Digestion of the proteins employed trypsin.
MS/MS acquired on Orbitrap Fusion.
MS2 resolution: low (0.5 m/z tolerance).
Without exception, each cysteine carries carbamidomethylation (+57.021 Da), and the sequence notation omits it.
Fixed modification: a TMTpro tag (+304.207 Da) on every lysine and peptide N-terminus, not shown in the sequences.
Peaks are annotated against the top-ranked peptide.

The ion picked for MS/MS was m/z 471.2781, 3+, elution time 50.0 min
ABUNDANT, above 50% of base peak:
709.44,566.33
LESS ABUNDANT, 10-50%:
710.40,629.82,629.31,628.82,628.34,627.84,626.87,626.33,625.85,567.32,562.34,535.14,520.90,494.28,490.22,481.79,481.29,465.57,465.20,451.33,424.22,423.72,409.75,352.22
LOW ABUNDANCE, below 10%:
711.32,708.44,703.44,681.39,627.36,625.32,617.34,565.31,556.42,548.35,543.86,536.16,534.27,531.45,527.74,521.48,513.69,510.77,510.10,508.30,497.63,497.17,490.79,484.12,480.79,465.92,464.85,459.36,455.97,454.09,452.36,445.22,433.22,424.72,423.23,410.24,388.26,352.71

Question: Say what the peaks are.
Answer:
ion	m/z
y1	451.33
y2	566.33
y3	703.44
y3(2+)	352.22
b3	562.34
b4	709.44
b5(2+)	423.72
b6(2+)	481.29
precursor-H2O(3+)	465.57
y1 isotope	452.36
y2 isotope	567.32
b4 isotope	710.40

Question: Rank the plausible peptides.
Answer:
- LSGFHDK (confident, 99%)

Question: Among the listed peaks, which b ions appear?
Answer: b3, b4, b5 and b6.